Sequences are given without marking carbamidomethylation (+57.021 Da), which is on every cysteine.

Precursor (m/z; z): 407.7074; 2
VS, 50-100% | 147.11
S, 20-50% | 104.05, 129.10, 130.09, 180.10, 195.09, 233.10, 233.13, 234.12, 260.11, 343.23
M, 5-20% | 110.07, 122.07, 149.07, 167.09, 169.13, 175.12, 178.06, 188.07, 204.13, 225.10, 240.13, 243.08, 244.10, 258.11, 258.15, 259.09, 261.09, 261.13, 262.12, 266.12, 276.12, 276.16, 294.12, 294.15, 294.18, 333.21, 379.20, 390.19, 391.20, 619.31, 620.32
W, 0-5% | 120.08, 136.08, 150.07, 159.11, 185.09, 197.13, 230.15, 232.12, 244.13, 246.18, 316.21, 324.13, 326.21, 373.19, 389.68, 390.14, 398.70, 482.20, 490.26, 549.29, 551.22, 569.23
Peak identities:
- imm H, 110.07
- y1-H2O, 129.10
- y1-NH3, 130.09
- y1, 147.11
- a2, 167.09
- b2, 195.09
- y2, 246.18
- b3, 266.12
- b6-H2O++, 276.12
- y3, 333.21
- y7++, 379.20
- p-H2O++, 398.70
- b5, 482.20
- y5, 549.29
- b6-H2O, 551.22
- b6, 569.23
- y6, 620.32
Best candidate: GHATDSVK
Match confidence: 0.99
Elemental formula: C33H55N11O13; Error: +2.7 ppm; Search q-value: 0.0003; From protein: Pogo transposable element with KRAB domain (POGK, Q9P215); Position in protein: 475-482; Organism: Homo sapiens; Observed mass: 813.400 Da; Residues the ladder does not order: T4-D5

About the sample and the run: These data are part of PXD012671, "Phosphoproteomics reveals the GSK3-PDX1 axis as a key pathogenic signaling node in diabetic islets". Species in the dataset: Homo sapiens and Mus musculus. Sample conditions: material: pancreatic islets. Protein cleavage by trypsin. Acquisition details: instrument Q Exactive, fragmentation HCD.